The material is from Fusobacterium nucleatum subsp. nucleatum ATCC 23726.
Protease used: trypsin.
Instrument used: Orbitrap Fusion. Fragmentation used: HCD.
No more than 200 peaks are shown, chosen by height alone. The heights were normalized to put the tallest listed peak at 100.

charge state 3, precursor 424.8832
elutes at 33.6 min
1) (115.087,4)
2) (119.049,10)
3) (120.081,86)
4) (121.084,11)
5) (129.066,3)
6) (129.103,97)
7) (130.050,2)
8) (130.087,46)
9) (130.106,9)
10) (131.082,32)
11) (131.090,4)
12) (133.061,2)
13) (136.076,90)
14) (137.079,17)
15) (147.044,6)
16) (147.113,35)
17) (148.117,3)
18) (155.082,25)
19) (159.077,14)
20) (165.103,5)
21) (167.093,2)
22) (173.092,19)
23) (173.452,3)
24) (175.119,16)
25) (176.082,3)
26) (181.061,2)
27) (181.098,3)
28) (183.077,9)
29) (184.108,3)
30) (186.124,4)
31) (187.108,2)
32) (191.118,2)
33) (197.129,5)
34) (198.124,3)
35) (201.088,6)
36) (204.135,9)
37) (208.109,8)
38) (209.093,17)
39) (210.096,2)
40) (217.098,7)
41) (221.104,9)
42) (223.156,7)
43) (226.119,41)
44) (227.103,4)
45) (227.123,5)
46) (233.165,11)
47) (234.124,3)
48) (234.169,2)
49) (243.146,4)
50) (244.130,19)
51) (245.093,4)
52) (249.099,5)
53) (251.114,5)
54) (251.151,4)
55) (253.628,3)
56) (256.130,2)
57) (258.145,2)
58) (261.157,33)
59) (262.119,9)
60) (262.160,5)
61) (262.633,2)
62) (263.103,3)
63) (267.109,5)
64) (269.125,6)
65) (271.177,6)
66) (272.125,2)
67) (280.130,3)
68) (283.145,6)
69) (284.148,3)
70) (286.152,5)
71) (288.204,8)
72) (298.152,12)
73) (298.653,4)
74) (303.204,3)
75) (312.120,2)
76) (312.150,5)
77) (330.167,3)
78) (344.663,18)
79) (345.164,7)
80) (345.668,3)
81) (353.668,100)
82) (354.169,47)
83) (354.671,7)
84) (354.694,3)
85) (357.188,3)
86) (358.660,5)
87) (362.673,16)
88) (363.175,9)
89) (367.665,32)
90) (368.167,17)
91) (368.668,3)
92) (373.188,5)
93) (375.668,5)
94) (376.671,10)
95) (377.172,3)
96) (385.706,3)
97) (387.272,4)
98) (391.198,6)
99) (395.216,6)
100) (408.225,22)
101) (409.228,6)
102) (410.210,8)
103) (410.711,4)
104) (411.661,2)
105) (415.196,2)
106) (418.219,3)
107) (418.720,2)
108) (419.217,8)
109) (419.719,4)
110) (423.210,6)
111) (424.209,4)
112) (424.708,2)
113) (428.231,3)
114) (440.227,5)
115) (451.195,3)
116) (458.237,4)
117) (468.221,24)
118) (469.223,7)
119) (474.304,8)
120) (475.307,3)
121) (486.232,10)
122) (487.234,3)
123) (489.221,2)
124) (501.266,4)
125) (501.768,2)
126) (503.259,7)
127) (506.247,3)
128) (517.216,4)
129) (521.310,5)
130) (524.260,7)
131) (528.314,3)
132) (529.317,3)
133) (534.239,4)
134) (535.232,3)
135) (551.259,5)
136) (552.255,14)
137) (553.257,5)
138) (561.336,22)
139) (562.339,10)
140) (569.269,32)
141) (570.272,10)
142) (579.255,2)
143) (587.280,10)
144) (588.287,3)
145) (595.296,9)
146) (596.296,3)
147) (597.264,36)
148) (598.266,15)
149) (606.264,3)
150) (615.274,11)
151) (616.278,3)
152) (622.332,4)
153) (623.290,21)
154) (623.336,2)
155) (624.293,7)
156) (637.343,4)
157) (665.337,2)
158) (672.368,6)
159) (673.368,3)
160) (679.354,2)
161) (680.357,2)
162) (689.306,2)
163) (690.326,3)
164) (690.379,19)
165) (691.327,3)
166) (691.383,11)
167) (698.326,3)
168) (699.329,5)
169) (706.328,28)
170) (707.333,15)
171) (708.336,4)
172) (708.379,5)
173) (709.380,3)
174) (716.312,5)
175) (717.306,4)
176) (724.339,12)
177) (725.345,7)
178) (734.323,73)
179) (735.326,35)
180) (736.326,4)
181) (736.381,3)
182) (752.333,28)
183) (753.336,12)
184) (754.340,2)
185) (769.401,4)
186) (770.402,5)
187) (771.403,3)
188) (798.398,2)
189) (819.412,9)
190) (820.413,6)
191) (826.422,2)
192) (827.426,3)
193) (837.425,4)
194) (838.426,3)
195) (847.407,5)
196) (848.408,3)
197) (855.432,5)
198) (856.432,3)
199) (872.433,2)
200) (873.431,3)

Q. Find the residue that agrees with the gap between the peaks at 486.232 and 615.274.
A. Difference 129.042, in line with glutamate (E) (residue mass 129.043).

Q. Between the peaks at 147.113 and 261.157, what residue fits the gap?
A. With a residue mass of 114.043, asparagine (N) matches the gap of 114.044.

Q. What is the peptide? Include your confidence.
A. EAEREHIFNK
Est. probability: 99%

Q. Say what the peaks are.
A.
- 120.081: Imm-F
- 121.084: Imm-F M+1
- 129.103: y1-H2O+
- 130.087: y1-NH3+
- 130.106: y1-H2O+ M+1
- 131.082: y2++
- 131.090: y1-NH3+ M+1
- 147.113: y1+
- 148.117: y1+ M+1
- 173.092: a2+
- 183.077: b2-H2O+
- 201.088: b2+
- 243.146: y2-H2O+
- 244.130: y2-NH3+
- 261.157: y2+
- 262.160: y2+ M+1
- 312.120: b3-H2O+
- 357.188: internal-AER
- 367.665: b6-H2O++
- 368.167: b6-H2O++ M+1
- 368.668: b6-H2O++ M+2
- 376.671: b6++
- 377.172: b6++ M+1
- 391.198: y3-NH3+
- 408.225: y3+
- 409.228: y3+ M+1
- 415.196: internal-ERE
- 423.210: internal-REH
- 458.237: a4+
- 468.221: b4-H2O+
- 469.223: b4-H2O+ M+1
- 486.232: b4+
- 487.234: b4+ M+1
- 521.310: y4+
- 552.255: internal-EREH
- 553.257: internal-EREH M+1
- 587.280: a5+
- 588.287: a5+ M+1
- 597.264: b5-H2O+
- 598.266: b5-H2O+ M+1
- 615.274: b5+
- 616.278: b5+ M+1
- 724.339: a6+
- 725.345: a6+ M+1
- 734.323: b6-H2O+
- 735.326: b6-H2O+ M+1
- 736.326: b6-H2O+ M+2
- 752.333: b6+
- 753.336: b6+ M+1
- 754.340: b6+ M+2
- 769.401: y6-H2O+
- 847.407: b7-H2O+
- 848.408: b7-H2O+ M+1

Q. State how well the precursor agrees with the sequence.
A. By calculation the m/z is 424.8826, which means an error of +1.5 ppm.